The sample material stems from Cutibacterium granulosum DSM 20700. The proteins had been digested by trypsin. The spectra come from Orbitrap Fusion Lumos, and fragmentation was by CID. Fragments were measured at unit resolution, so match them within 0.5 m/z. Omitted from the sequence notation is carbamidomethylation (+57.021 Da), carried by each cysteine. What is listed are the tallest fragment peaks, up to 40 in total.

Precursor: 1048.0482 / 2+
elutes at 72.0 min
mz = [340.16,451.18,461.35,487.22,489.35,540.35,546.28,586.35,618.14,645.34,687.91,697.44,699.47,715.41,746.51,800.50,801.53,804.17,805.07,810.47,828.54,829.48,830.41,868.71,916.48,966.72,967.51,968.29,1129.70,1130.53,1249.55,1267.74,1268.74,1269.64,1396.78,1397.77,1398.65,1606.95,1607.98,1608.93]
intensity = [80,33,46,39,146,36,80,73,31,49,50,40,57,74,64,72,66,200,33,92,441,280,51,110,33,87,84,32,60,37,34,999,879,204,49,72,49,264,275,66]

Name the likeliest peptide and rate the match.
FVIEPLEPGFGYTVGNSLR
Probability: 0.99

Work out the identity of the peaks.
{"1267.74": "y12", "1268.74": "y12 13C", "828.54": "b7", "829.48": "b7 13C", "1607.98": "y15 13C", "1606.95": "y15", "804.17": "y15(2+)", "489.35": "y4 or b4", "868.71": "y16(2+)", "810.47": "b7-H2O", "966.72": "y9", "546.28": "y5", "586.35": "b5", "800.50": "a7", "746.51": "y7", "1129.70": "b10", "699.47": "b6", "1396.78": "y13", "645.34": "y6", "461.35": "a4", "1130.53": "b10 13C"}